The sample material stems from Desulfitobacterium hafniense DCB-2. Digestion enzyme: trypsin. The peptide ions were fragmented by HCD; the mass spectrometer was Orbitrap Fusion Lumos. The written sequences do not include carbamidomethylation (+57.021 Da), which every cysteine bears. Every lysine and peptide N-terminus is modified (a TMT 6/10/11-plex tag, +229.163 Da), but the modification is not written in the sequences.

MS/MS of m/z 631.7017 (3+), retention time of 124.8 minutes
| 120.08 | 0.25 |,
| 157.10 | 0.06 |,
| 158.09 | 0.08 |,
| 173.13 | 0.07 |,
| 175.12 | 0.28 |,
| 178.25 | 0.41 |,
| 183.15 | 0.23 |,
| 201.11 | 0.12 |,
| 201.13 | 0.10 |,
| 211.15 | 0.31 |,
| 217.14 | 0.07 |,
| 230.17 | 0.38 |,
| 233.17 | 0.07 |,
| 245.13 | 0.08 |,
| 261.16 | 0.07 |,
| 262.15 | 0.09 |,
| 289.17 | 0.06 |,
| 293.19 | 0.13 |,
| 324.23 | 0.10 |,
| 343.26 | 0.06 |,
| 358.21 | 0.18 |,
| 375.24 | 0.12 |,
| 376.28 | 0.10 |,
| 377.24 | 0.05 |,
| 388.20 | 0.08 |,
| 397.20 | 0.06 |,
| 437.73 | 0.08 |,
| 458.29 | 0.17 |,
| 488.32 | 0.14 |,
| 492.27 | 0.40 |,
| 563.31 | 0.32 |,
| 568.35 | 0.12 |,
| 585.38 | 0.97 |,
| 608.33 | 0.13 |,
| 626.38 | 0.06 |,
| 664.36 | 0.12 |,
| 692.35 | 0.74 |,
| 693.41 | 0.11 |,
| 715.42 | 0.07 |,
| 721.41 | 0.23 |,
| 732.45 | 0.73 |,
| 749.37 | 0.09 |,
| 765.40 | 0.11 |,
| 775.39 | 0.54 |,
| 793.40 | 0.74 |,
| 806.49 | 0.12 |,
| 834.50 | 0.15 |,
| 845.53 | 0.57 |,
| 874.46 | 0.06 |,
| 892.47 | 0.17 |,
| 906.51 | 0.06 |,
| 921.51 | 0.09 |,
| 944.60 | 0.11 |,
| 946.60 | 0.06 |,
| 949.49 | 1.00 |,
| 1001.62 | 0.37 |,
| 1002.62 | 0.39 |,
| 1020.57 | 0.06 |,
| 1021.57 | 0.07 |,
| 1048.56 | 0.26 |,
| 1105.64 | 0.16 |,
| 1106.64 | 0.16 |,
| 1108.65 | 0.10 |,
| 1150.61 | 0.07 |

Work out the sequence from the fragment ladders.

The neutral mass calculated from the precursor m/z 631.7017 and charge 3+ is 1892.083 Da.

From a start of water plus a proton (19.018), the y ions read from the C-terminal end:
y1 175.12: +156.10 = R
y2 262.15: +87.03 = S
y3 375.24: +113.09 = L/I
y4 488.32: +113.08 = L/I
y5 585.38: +97.06 = P
y6 732.45: +147.07 = F
y7 845.53: +113.08 = L/I
y8 944.60: +99.07 = V
y9 1001.62: +57.02 = G
Last y ion to MH+: 891.47 = a gap, left open

Reading the b ions from the N-terminus, with a proton (1.007) as the start:
b1 377.24: +376.23 = F with the terminal +229.16
b2 492.27: +115.03 = D
b3 563.31: +71.04 = A
b4 692.35: +129.04 = E
b5 793.40: +101.05 = T
b6 892.47: +99.07 = V
b7 949.49: +57.02 = G
b8 1048.56: +99.07 = V

Result: FDAETVGVIFPILSR, 1892.061 Da (calculated). The mass differences alone cannot distinguish L from I.

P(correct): 99%
Identified fragments:
imm F: 120.08
int. VG: 157.10
y1-17: 158.09
int. TV-28: 173.13
y1: 175.12
int. PI-28: 183.15
int. TV: 201.13
int. PI: 211.15
tag ion: 230.17
int. IF-28: 233.17
y2-17: 245.13
int. IF: 261.16
y2: 262.15
y5(2+): 293.19
int. PIL: 324.23
y3-17: 358.21
y3: 375.24
b1: 377.24
y4: 488.32
b2: 492.27
b3: 563.31
y5-17: 568.35
y5: 585.38
a4: 664.36
b4: 692.35
y6-17: 715.42
y6: 732.45
a5: 765.40
b5-18: 775.39
b5: 793.40
y7: 845.53
b6-18: 874.46
b6: 892.47
y8: 944.60
b7: 949.49
y9: 1001.62
y9 13C: 1002.62
a8: 1020.57
a8 13C: 1021.57
b8: 1048.56